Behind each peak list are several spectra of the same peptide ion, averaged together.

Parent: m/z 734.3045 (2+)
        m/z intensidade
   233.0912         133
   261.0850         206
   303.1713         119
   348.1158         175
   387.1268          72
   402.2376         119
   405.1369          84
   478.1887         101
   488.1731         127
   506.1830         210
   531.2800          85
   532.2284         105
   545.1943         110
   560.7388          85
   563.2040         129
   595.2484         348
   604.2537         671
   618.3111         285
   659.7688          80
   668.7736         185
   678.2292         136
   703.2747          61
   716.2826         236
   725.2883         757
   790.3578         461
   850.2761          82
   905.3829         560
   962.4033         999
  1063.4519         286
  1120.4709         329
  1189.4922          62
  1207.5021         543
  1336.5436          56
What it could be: {"MESGTGN(+0.98)GDSEVQR": "99%"}
Matched intensity: 96%
Backbone bonds with an ion: 11 of 13
Assigned peaks:
mz,ion
233.0912,a2+
261.0850,b2+
303.1713,y2+
348.1158,b3+
387.1268,b4-H2O+
402.2376,y3+
405.1369,b4+
478.1887,a5+
488.1731,b5-H2O+
506.1830,b5+
531.2800,y4+
532.2284,y10++
545.1943,b6-H2O+
560.7388,y11++
563.2040,b6+
595.2484,y12-H2O++
604.2537,y12++
618.3111,y5+
659.7688,y13-H2O++
668.7736,y13++
678.2292,b7+
725.2883,parent-H2O++
790.3578,y7+
850.2761,b9+
905.3829,y8+
962.4033,y9+
1063.4519,y10+
1120.4709,y11+
1189.4922,y12-H2O+
1207.5021,y12+
1336.5436,y13+

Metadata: The sample material stems from Zea mays. The spectra were recorded with CID fragmentation.